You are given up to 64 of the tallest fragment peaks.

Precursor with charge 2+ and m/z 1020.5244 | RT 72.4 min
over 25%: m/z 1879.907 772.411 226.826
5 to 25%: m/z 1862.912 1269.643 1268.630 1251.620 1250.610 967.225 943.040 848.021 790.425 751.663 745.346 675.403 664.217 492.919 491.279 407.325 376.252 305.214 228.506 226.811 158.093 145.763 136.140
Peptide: (tmtpro)-ADLADTYVDPMAAQVR
Assignment confidence: fairly high
PTMs: a TMTpro tag on the N-terminus | Formula: C82[13C]7H143N21[15N]2O29S | Calculated monoisotopic mass: 2039.0318 Da | Precursor error: +1.2 ppm | Matched intensity: 49% | Backbone bonds with an ion: 5 of 15 | Protein match: THIF family protein (Bd2354, Q6MKN4) | Protein's organism: Bdellovibrio bacteriovorus | Precursor neutral mass: 2039.034 Da
Peak identities:
m/z 772.411: y7
m/z 790.425: b5
m/z 1251.620: y11+i
m/z 1269.643: b9+i
m/z 1268.630: b9
m/z 491.279: b2
m/z 376.252: b1
m/z 1250.610: y11
m/z 675.403: b4
m/z 158.093: y1-NH3
m/z 305.214: whole tag

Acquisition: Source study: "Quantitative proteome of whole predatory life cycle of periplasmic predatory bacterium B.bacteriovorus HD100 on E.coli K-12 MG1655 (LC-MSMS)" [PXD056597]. This sample is of Bdellovibrio bacteriovorus HD100 origin. Sample details: strain: HD100 and K-12 MG1655; material: cell pellet; genotype: wild type; medium: Ca/HEPES buffer. Protein cleavage by trypsin. Data acquired on Orbitrap Fusion Lumos.